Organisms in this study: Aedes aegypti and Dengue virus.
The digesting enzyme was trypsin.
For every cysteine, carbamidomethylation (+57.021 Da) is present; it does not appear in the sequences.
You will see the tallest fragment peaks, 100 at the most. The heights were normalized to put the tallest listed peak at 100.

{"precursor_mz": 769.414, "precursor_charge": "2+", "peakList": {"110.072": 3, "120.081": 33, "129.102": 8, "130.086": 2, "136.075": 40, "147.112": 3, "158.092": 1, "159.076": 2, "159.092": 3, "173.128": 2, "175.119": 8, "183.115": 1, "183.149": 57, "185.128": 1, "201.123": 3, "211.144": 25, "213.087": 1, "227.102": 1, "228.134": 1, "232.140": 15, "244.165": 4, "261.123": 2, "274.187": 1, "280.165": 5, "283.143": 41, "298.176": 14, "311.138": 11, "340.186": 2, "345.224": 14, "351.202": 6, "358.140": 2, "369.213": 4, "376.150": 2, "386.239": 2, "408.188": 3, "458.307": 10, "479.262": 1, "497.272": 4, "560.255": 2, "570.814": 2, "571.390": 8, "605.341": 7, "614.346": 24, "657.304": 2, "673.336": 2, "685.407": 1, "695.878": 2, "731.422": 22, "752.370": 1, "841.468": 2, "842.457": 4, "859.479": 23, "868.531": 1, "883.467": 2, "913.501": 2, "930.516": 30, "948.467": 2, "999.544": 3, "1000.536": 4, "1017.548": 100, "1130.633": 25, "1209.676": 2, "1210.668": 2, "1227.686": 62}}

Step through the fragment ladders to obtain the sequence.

The neutral mass of the precursor (m/z 769.414, 2+) is 1536.813 Da.

The y series goes from the C-terminus, and its starting value is water plus a proton (19.018):
y1 175.119: +156.101 = R
y2 232.140: +57.021 = G
y3 345.224: +113.084 = L/I
y4 458.307: +113.083 = L/I
y5 571.390: +113.083 = L/I
y6 731.422: +160.032 = C(+57.02)
y7 859.479: +128.057 = Q
y8 930.516: +71.037 = A
y9 1017.548: +87.032 = S
y10 1130.633: +113.085 = L/I
y11 1227.686: +97.053 = P
From the final y ion to the whole peptide (MH+): 310.13 = perhaps F + Y (order unknown)

Start at 1.007 (a proton) and follow the b series from the N-terminus:
b2 311.138: +310.131 = perhaps F + Y (order unknown)
b3 408.188: +97.050 = P

Together the steps give [gap 310.131]PLSAQCLLLGR, with each open stretch written as its mass. Mass does not tell L from I, so L stands for either.

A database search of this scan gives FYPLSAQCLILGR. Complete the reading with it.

FY accounts for the 310.131 gap (calc. 310.132).
The peptide's calculated mass is 1536.812 Da.

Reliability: confident, 99%
Fragment ions:
y1	175.119
y2	232.140
y3	345.224
y4	458.307
y5	571.390
y6	731.422
y7	859.479
y8	930.516
y9	1017.548
y10	1130.633
y11	1227.686
y11 2+	614.346
y12 2+	695.878
b2	311.138
b3	408.188
y1-NH3	158.092
y7-NH3	842.457
y9-H2O	999.544
y11-H2O	1209.676
y11-NH3	1210.668
y11-H2O 2+	605.341
a2	283.143
internal-SA	159.076
internal-LS-CO	173.128
internal-PL-CO	183.149
internal-LS	201.123
internal-PL	211.144
internal-YP	261.123
internal-PLS-H2O	280.165
internal-PLS	298.176
internal-PLSA	369.213
internal-PLSAQ	497.272
internal-PLSAQC	657.304
immonium F	120.081
immonium Y	136.075